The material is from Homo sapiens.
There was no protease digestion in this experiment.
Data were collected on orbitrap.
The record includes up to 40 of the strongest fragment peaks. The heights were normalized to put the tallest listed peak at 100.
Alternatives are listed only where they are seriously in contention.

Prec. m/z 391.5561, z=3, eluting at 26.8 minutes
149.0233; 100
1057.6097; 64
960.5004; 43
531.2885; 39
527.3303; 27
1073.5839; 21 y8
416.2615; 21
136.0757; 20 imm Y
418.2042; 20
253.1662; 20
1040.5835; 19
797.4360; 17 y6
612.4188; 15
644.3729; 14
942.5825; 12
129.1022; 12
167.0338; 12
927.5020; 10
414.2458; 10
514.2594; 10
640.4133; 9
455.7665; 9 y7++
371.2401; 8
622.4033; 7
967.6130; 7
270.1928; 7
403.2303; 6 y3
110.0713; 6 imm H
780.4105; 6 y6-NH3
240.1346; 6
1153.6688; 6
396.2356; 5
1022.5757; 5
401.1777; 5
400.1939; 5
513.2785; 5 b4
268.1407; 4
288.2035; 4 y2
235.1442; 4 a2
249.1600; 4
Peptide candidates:
1. VYIHRTDRL (confidence 99%)
Elemental formula: C52H85N17O14 | Calculated monoisotopic mass: 1171.6462 Da | Intensity explained: 16% | Bonds covered: 6 of 8 | Protein: Jouberin (AHI1, Q8N157) | Location: 347-355 | Taxon: Homo sapiens
Probable second peptide in the scan: LREKLQRDL (3+, m/z 390.90): b2 at 270.19 | b4 at 527.33 | y4 at 531.29 | b5 at 640.41 | y5 at 644.37 | y8 at 1057.61